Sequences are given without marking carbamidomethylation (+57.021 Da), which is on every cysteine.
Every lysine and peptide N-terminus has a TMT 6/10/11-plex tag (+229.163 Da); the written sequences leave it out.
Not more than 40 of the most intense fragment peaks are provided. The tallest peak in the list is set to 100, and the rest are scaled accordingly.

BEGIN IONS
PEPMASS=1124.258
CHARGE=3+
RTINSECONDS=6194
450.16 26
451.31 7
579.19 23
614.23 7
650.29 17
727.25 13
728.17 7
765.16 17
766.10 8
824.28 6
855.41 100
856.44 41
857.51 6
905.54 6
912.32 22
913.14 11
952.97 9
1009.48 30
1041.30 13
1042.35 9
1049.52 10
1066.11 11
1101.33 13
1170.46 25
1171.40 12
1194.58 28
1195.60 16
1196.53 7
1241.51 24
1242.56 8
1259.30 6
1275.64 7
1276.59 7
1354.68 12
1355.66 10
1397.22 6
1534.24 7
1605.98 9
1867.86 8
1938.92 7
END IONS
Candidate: LAEALQPELPLELGEAILAEEFDAEFQR
Reliability: 0.99
Modified residues: only the fixed ones; Formula: C150[13C]4H241N34[15N]O49; Calculated mass: 3369.7547 Da; Intensity explained: 86%; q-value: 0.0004; Protein match: Protein adenylyltransferase SelO, mitochondrial (SELENOO, Q9BVL4); Residues: 389-416; Species: Homo sapiens; Neutral mass: 3369.752 Da; Residues the ladder does not order: L1-A4, P7-L9, P10-A16, F26-R28
Ions assigned: 450.16: y3; 579.19: y4; 650.29: y5; 765.16: y6; 912.32: y7; 1041.30: y8; 1170.46: y9; 1241.51: y10; 1354.68: y11; 614.23: b4; 727.25: b5; 855.41: b6; 1194.58: b9; 952.97: b16++; 1009.48: b17++; 1066.11: b18++; 1101.33: b19++; 1397.22: b24++; 451.31: y3 isotope; 728.17: b5 isotope; 766.10: y6 isotope; 856.44: b6 isotope; 913.14: y7 isotope; 1042.35: y8 isotope; 1171.40: y9 isotope; 1195.60: b9 isotope; 1242.56: y10 isotope; 1355.66: y11 isotope

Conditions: The sample was prepared from Homo sapiens. The sample: material: cells (streptavidin-enriched proximity-labeled proteins); genotype: doxycycline-inducible AT1R-APEX overexpression; extract: biotin-streptavidin enrichment; method: TMT multiplexed labeling, Orbitrap. The proteins were cleaved with trypsin. The data were collected using CID fragmentation. Fragment masses are of low resolution, good to about 0.5 m/z.